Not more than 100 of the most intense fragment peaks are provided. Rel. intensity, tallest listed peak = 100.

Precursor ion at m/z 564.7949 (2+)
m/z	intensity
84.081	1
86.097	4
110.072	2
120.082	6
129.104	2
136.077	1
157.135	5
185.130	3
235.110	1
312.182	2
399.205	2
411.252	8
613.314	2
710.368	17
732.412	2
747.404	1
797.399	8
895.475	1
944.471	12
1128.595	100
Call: ALFSPSDHRV, probability 99%
Mods: none | Chemical formula: C50H77N15O15 | Mass error: +2.6 ppm | Explained intensity: 93% | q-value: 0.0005 | Protein's organism: Homo sapiens
What each peak is: Imm-L/I at 86.097; Imm-H at 110.072; Imm-F at 120.082; a2 at 157.135; b2 at 185.130; y7^2 at 399.205; y3 at 411.252; y5 at 613.314; y6 at 710.368; y7 at 797.399; y8 at 944.471; prec at 1128.595

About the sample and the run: Origin (species): Homo sapiens. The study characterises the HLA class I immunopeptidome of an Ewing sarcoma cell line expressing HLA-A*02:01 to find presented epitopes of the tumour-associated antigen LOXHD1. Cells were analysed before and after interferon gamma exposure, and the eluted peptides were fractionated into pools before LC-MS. Measurement was carried out with no protease digestion. Instrument for these spectra: Orbitrap Fusion.